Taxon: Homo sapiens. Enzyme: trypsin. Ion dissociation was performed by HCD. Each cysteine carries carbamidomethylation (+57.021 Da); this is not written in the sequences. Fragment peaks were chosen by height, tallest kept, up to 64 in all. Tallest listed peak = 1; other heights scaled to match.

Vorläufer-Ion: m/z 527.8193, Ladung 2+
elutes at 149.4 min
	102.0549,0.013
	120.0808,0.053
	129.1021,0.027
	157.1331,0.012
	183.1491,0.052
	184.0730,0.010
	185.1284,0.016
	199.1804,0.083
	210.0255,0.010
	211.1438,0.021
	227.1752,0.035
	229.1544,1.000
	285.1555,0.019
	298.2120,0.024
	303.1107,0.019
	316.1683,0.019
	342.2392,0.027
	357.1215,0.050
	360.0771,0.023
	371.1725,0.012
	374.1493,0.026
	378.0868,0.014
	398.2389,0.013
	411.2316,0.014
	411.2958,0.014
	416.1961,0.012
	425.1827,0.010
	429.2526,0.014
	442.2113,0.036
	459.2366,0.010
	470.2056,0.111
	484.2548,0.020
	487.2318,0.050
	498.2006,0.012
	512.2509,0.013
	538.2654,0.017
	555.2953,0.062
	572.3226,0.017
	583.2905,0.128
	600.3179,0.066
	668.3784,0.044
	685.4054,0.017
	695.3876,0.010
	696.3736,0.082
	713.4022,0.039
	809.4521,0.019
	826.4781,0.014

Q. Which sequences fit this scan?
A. LIGNMALLPI, 99%

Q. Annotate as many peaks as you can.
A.
157.1331 → internal-AL-CO
185.1284 → internal-AL
199.1804 → a2
211.1438 → y2-H2O
227.1752 → b2
229.1544 → y2
285.1555 → internal-IGN
298.2120 → internal-ALL
303.1107 → internal-GNM
316.1683 → internal-MAL
342.2392 → y3
374.1493 → internal-GNMA
398.2389 → b4
416.1961 → internal-IGNM
429.2526 → internal-MALL
512.2509 → b5-NH3
572.3226 → a6
583.2905 → b6-NH3
600.3179 → b6
685.4054 → a7
695.3876 → b7-H2O
696.3736 → b7-NH3
713.4022 → b7
809.4521 → b8-NH3
826.4781 → b8

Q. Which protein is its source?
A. Actin-related protein 2/3 complex subunit 3 (ARPC3, O15145), residues 15 to 24.

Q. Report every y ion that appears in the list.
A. y2 and y3.

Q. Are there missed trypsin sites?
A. None were missed.

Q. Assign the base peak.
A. The ion at m/z 229.1544 is y2, corresponding to the last 2 residues (PI), charge 1+.